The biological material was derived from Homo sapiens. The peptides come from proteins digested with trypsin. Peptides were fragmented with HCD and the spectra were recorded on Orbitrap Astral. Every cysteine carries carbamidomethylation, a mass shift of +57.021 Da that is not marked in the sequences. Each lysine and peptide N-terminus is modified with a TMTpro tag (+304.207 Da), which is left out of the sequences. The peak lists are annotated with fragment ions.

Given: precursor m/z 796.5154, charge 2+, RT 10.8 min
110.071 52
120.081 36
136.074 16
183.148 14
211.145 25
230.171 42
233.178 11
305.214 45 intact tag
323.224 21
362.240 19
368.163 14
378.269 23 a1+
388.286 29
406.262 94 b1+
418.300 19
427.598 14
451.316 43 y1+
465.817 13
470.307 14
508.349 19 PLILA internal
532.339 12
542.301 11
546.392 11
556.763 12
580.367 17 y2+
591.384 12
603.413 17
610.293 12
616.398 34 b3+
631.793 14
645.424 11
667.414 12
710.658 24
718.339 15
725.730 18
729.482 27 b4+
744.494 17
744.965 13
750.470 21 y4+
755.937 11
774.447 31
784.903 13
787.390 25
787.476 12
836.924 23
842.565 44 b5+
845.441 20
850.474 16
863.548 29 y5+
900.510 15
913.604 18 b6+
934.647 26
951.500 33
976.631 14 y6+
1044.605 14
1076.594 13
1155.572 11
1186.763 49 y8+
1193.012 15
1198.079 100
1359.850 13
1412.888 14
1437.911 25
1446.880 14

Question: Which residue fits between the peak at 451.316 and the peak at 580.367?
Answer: It works out to 129.051, which fits glutamate (E) (residue mass 129.043).

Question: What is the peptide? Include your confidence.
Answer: TPLILAVEK
Certainty: 99%
Other contenders: none in contention

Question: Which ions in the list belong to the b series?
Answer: b1, b3, b4, b5 and b6.

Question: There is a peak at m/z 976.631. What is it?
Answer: The ion y6+ gives the peak at m/z 976.631; it corresponds to the last 6 residues (ILAVEK), charge 1+.

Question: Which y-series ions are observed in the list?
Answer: y1, y2, y4, y5, y6 and y8.

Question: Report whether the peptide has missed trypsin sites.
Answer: No missed cleavages.